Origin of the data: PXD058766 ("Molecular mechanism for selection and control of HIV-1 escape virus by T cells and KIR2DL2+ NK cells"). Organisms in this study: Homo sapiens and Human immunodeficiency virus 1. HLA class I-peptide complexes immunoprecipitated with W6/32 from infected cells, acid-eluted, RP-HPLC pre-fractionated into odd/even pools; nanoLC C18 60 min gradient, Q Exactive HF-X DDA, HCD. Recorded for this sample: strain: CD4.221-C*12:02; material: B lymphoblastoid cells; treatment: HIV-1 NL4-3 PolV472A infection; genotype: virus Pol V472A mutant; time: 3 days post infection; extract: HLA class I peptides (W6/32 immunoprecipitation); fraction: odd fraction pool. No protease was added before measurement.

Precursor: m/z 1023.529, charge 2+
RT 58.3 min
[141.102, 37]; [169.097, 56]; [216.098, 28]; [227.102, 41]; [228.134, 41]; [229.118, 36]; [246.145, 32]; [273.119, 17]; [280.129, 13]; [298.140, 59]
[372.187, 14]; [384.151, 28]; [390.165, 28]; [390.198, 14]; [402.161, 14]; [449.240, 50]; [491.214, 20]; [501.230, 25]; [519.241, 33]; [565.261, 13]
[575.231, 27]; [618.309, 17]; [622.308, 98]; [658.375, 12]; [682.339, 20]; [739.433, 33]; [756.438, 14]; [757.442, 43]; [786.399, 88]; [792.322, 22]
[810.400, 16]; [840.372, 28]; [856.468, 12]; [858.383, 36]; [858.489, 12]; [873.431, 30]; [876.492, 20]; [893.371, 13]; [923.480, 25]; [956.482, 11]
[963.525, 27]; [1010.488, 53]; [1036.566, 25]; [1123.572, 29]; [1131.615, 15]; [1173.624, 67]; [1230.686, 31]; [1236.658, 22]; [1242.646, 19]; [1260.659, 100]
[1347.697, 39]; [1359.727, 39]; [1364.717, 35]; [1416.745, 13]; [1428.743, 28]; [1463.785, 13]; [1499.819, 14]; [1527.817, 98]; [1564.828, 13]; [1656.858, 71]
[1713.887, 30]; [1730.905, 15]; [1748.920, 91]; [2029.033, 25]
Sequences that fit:
* APEPSTVQILHSPAVEGSQV (confidence 99%)
Chemical formula: C89H144N24O31; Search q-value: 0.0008; From protein: B-cell receptor CD22 (CD22, P20273); Position in protein: 330-349; Species: Homo sapiens; Precursor neutral mass: 2045.043 Da
Peak annotations:
141.102: a2
169.097: b2
216.098: internal SQ
227.102: internal PE
228.134: y2-H2O
229.118: y2-NH3
246.145: y2
273.119: internal GSQ
280.129: b3-H2O
298.140: b3
372.187: y4-H2O
390.198: y4
402.161: internal EGSQ
501.230: y5-H2O
519.241: y5
565.261: b6-H2O
618.309: y6
682.339: b7
786.399: y8
810.400: b8
873.431: y9
923.480: b9
956.482: b19-NH3^2
1010.488: y10
1036.566: b10
1123.572: y11
1173.624: b11
1236.658: y12
1242.646: b12-H2O
1260.659: b12
1347.697: y13-NH3
1364.717: y13
1428.743: b14
1463.785: y14
1499.819: a15
1527.817: b15
1564.828: y15
1656.858: b16
1713.887: b17
1730.905: y17-H2O
1748.920: y17